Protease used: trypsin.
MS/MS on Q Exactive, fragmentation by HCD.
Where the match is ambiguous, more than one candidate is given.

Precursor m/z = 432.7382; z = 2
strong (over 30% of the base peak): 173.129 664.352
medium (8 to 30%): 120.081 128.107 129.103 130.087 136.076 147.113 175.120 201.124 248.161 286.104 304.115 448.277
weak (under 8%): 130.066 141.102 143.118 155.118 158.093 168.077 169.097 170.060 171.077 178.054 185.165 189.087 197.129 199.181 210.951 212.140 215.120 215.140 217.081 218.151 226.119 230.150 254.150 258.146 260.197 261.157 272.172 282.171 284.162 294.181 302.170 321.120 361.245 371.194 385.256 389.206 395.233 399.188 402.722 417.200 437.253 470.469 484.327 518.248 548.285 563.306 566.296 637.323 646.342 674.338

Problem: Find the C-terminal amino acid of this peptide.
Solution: Lysine, written K.

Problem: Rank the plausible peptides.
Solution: {"SITDSITK": 0.99}

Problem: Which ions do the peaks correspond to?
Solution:
129.103: y1-H2O
130.087: y1-NH3
147.113: y1
173.129: a2
189.087: int TD-CO
197.129: int IT-H2O
201.124: b2
215.140: int IT
217.081: int TD
230.150: y2-H2O
248.161: y2
284.162: b3-H2O
286.104: int TDS-H2O
302.170: b3
304.115: int TDS
361.245: y3
389.206: a4
399.188: b4-H2O
417.200: b4
448.277: y4
563.306: y5
646.342: y6-H2O
664.352: y6